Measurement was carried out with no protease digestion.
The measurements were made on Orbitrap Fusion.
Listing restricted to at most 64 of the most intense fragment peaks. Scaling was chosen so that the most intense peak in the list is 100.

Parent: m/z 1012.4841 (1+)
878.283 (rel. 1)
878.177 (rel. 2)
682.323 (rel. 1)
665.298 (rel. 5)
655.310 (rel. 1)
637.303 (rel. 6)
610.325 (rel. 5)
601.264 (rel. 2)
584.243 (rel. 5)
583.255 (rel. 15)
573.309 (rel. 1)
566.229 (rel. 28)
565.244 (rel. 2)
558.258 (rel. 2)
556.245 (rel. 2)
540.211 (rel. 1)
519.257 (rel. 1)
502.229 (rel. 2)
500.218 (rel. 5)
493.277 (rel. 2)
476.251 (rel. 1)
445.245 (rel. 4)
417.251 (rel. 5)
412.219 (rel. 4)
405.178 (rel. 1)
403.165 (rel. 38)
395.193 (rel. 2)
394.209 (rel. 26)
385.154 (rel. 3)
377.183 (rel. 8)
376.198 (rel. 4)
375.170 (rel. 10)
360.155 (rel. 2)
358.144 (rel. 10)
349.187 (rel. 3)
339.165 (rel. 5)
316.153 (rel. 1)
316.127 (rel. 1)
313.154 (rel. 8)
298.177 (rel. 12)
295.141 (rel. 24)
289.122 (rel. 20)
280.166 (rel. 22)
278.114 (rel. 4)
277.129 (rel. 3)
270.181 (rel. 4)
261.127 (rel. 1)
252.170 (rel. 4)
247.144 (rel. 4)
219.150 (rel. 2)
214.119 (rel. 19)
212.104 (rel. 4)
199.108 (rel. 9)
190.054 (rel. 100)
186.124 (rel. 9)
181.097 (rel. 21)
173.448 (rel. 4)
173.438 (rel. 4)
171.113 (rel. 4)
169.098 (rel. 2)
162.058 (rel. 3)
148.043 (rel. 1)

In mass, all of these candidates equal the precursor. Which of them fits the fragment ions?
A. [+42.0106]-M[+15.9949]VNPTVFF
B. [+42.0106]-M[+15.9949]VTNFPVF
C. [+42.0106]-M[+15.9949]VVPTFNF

[+42.0106]-M[+15.9949]VNPTVFF, option A.

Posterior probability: 0.99
Interpreted peaks: 313.154 y2 +FF; 412.219 y3 +V; 610.325 y5 +PT; 190.054 b1 +[+42.0106]-M[+15.9949]; 289.122 b2 +V; 403.165 b3 +N; 500.218 b4 +P; 601.264 b5 +T; 339.165 b3-CH4SO; 583.255 b5-H2O; 584.243 b5-NH3; 682.323 b6-H2O; 162.058 a1; 261.127 a2; 375.170 a3; 171.113 internal PT-CO; 181.097 internal PT-H2O; 186.124 internal VN-CO; 199.108 internal PT; 212.104 internal NP; 214.119 internal VN; 219.150 internal VF-CO; 247.144 internal VF; 280.166 internal PTV-H2O; 298.177 internal PTV; 445.245 internal PTVF